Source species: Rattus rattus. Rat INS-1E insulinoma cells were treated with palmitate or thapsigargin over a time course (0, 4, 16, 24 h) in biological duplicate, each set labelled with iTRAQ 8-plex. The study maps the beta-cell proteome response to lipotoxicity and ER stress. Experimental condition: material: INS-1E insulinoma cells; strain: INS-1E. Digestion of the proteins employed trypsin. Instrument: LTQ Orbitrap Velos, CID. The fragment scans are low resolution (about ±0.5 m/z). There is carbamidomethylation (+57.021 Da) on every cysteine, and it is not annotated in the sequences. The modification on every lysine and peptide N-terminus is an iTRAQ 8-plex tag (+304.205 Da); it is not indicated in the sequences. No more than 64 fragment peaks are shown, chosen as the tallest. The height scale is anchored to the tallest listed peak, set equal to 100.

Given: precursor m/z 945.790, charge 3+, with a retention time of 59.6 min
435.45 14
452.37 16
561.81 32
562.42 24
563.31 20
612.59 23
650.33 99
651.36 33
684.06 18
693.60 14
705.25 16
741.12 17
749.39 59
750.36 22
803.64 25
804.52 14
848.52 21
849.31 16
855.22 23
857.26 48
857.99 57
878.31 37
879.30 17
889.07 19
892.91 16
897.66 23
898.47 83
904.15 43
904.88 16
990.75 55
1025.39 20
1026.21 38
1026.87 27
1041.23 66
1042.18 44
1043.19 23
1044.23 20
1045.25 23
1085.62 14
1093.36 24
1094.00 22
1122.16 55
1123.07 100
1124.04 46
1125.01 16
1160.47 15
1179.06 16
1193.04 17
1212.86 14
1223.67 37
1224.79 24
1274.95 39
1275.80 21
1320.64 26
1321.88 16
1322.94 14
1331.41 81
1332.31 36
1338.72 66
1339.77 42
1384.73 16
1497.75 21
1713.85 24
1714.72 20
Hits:
  M[+31.9898]CINSVGNGDIDTPFEVSQFLR, probability 80%
Assigned peaks: y3 435.45, y9++ 561.81, y10++ 612.59, y5 650.33, y5 M+1 651.36, y6 749.39, y6 M+1 750.36, b13-H2O++ 848.52, b4 855.22, b13++ 857.26, y7 878.31, y7 M+1 879.30, y16-H2O++ 889.07, y18++ 990.75, y8 1025.39, b6 1041.23, b6 M+1 1042.18, b17++ 1093.36, y10 1223.67, y10 M+1 1224.79, b20++ 1274.95, y11-H2O 1320.64, b21++ 1331.41, y11 1338.72, y11 M+1 1339.77, b10 1384.73, b11 1497.75, b13 1713.85, b13 M+1 1714.72